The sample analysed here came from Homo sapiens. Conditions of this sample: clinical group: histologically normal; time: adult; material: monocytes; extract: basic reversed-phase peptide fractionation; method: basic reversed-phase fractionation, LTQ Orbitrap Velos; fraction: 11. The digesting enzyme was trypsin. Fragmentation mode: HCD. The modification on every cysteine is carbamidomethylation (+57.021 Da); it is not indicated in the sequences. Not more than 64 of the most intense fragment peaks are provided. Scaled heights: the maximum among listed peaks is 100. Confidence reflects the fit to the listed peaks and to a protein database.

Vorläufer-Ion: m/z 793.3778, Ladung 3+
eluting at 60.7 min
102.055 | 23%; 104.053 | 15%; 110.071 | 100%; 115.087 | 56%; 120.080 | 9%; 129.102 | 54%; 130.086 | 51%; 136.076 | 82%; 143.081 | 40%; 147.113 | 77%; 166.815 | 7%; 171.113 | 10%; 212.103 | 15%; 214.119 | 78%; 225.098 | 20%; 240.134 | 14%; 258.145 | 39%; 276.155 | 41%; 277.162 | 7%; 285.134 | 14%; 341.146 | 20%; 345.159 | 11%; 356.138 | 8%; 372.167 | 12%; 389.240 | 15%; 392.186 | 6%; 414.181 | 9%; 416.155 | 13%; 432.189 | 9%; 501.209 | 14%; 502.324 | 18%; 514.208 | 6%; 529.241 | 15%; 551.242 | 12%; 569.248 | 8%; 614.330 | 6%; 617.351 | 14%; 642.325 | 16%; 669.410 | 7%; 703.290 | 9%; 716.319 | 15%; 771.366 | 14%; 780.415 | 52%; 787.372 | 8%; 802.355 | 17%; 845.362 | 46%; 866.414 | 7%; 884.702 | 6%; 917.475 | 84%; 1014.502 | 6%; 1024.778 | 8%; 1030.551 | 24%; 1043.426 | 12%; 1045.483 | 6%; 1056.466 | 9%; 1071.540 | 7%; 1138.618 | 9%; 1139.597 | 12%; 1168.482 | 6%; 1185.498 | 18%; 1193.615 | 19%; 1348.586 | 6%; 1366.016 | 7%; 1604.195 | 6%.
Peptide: (carb)-VAMSHFEPNEYIHYDLLEK [very strong]
Theoretical neutral mass: 2377.1049 Da | Precursor mass error: +2.8 ppm | Protein match: Aconitate hydratase, mitochondrial (ACO2, Q99798) | Neutral mass: 2377.112 Da | Residues the ladder does not order: P8-N9
Fragment ions:
- 147.11: y1
- 276.16: y2
- 389.24: y3
- 502.32: y4
- 617.35: y5
- 780.42: y6
- 917.48: y7
- 1030.55: y8
- 1193.62: y9
- 143.08: b1
- 214.12: b2
- 345.16: b3
- 432.19: b4
- 569.25: b5
- 716.32: b6
- 845.36: b7
- 1056.47: b9
- 1185.50: b10
- 129.10: y1-H2O
- 130.09: y1-NH3
- 258.15: y2-H2O
- 414.18: b4-H2O
- 551.24: b5-H2O
- 1168.48: b10-NH3
- 115.09: a1
- 787.37: prec-H2O 3+
- 212.10: PN internal
- 225.10: SH internal
- 285.13: HF internal
- 341.15: EPN internal
- 356.14: MSH internal
- 372.17: SHF internal
- 416.16: HYD internal
- 501.21: SHFE internal
- 529.24: IHYD internal
- 102.06: imm(E)
- 104.05: imm(M)
- 110.07: imm(H)
- 120.08: imm(F)
- 136.08: imm(Y)